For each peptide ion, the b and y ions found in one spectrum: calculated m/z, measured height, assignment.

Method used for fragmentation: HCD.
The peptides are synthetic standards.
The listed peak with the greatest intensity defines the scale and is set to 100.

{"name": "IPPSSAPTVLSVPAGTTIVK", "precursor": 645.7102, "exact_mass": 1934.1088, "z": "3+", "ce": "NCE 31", "mz": [147.113, 211.144, 246.181, 308.197, 359.265, 393.740, 395.229, 460.313, 553.298, 561.361, 618.382, 643.390, 689.419, 751.398, 786.472, 850.467, 862.993, 885.540, 963.551, 972.572, 1050.583, 1085.656, 1149.651, 1246.704, 1382.825], "int": [29, 19, 5, 1, 1, 56, 1, 4, 6, 1, 11, 2, 11, 15, 100, 45, 2, 11, 2, 12, 3, 4, 1, 1, 1], "ann": ["y1", "b2", "y2", "b3", "y3", "y8++", "b4", "y4", "b6", "y5", "y6", "y13++", "y7", "b8", "y8", "b9", "y18++", "y9", "b10", "y10", "b11", "y11", "b12", "b13", "y14"]}

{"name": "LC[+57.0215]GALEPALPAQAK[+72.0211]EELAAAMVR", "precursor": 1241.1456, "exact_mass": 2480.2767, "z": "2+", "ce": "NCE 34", "mz": [175.119, 331.143, 476.265, 547.302, 618.339, 860.466, 967.998, 1039.035, 1189.625, 1260.662, 1556.810, 1669.894, 1837.984, 1967.027], "int": [22, 10, 5, 5, 6, 10, 6, 5, 6, 11, 100, 7, 45, 6], "ann": ["y1", "b3", "y4", "y5", "y6", "y8", "b18++", "b20++", "y10", "y11", "y14", "y15", "y17", "y18"]}

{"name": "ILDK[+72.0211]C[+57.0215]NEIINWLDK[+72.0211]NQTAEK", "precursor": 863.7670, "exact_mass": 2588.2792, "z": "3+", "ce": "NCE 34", "mz": [147.113, 227.175, 276.155, 342.202, 347.193, 445.733, 448.240, 503.246, 542.318, 559.788, 576.299, 652.828, 690.342, 890.458, 1005.485, 1118.569, 1304.648, 1418.691, 1531.775], "int": [21, 14, 13, 4, 22, 2, 28, 1, 12, 3, 15, 2, 37, 32, 100, 59, 20, 19, 5], "ann": ["y1", "b2", "y2", "b3", "y3", "y7++", "y4", "y8++", "b4", "y9++", "y5", "y10++", "y6", "y7", "y8", "y9", "y10", "y11", "y12"]}

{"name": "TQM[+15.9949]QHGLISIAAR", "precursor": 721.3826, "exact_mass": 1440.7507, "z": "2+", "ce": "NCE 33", "mz": [175.119, 230.114, 246.156, 317.193, 469.283, 517.309, 630.393, 800.499, 937.558, 1065.616], "int": [61, 37, 18, 18, 22, 34, 30, 100, 60, 20], "ann": ["y1", "b2", "y2", "y3", "y9++", "y5", "y6", "y8", "y9", "y10"]}

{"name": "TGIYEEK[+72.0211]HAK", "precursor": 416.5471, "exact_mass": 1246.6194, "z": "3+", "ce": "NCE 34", "mz": [147.113, 159.076, 178.108, 218.150, 272.160, 278.166, 342.687, 355.209, 488.740, 545.282, 555.325, 684.367, 813.410, 976.473], "int": [31, 35, 1, 30, 6, 3, 2, 66, 36, 2, 47, 70, 100, 76], "ann": ["y1", "b2", "y3++", "y2", "b3", "y4++", "y5++", "y3", "y7++", "y8++", "y4", "y5", "y6", "y7"]}

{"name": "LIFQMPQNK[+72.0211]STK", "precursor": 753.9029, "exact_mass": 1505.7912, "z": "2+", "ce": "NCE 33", "mz": [147.113, 227.175, 335.193, 374.244, 437.735, 502.302, 535.309, 649.352, 874.463, 1005.503, 1133.562, 1280.630], "int": [11, 28, 5, 5, 9, 4, 6, 9, 100, 32, 8, 18], "ann": ["y1", "b2", "y3", "b3", "y7++", "b4", "y4", "y5", "y7", "y8", "y9", "y10"]}